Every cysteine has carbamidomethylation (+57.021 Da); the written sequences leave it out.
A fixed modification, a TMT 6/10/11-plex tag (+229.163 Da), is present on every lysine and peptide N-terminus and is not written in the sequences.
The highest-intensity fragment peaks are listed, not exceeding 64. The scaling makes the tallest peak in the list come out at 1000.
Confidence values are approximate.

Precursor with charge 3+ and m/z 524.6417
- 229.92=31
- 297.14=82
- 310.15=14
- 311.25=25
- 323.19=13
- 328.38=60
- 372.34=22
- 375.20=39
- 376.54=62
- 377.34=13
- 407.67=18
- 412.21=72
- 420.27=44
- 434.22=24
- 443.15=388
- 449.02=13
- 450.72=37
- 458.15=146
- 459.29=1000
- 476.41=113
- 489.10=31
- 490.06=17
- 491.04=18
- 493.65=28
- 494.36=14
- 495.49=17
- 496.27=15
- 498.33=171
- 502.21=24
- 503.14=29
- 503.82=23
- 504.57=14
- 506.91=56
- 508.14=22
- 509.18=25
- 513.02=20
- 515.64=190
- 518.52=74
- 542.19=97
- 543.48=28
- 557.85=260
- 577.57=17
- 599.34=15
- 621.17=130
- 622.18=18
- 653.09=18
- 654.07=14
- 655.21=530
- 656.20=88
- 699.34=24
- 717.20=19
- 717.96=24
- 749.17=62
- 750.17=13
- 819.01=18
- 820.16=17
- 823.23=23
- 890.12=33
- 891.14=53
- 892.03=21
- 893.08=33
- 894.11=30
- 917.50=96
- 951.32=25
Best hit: QALLPAQYPVSR
Assignment confidence: very high
PTMs: only the fixed ones; Formula: C69[13C]4H119N18[15N]O19; Theoretical neutral mass: 1570.9034 Da; Share of listed intensity explained: 60%; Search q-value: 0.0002; Species: Mus musculus
Fragment assignments: [(375.20, "y6^2"), (458.15, "y4"), (459.29, "y8^2"), (476.41, "b7^2"), (515.64, "y9^2"), (542.19, "b3"), (557.85, "b8^2"), (621.17, "y5"), (622.18, "y5 M+1"), (655.21, "b4"), (656.20, "b4 M+1"), (699.34, "b11^2"), (749.17, "y6"), (750.17, "y6 M+1"), (917.50, "y8"), (951.32, "b7")]

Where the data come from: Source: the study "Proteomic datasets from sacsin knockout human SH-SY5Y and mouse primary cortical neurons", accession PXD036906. The analysed material came from Mus musculus. The proteins underwent trypsin digestion. Precursor fragmentation: CID. Fragment tolerance: 0.5 m/z.